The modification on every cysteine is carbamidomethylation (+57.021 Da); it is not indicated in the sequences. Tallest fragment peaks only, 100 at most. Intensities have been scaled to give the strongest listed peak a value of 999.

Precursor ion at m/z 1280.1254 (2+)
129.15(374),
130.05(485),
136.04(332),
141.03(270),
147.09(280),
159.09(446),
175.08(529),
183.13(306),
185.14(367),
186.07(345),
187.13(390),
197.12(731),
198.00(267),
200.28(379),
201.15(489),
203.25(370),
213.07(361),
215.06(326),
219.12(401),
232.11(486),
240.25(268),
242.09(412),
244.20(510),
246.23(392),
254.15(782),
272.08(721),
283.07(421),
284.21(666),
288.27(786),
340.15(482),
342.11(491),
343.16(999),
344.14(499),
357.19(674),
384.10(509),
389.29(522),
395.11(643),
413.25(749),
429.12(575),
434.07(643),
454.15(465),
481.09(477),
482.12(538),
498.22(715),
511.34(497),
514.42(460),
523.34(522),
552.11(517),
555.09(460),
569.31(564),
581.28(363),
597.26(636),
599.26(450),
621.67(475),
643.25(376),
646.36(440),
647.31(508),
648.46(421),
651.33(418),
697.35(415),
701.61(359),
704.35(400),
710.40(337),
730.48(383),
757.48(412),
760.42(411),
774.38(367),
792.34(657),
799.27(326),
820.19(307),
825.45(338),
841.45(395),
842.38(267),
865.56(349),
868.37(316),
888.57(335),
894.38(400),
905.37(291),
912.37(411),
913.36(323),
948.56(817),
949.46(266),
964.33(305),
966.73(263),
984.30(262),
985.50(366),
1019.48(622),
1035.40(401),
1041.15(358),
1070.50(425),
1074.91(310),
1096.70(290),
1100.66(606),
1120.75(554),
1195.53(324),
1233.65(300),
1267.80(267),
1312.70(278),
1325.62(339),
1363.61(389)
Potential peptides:
1. SDCAYIGPVYAELTAGVEEFVLR	90%
Mods: only the fixed ones | Calculated mass: 2558.2363 Da | Error: -0.0 ppm | Explained intensity: 15%
Fragment annotation: 288.27 -> y2; 792.34 -> y6; 948.56 -> y8; 1019.48 -> y9; 1120.75 -> y10; 1233.65 -> y11; 203.25 -> b2; 434.07 -> b4; 597.26 -> b5; 710.40 -> b6; 175.08 -> y1 or a2; 136.04 -> imm. Y; 949.46 -> y8+i

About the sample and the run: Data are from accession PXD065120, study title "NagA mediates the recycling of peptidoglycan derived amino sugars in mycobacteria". Derived from Mycolicibacterium smegmatis. Recorded for this sample: material: whole cells; medium: Middlebrook 7H9; time: mid-exponential phase (OD600 0.8); genotype: wild type. The protease here was trypsin. The spectra were recorded on Orbitrap Fusion. Fragment masses are of low resolution, good to about 0.5 m/z.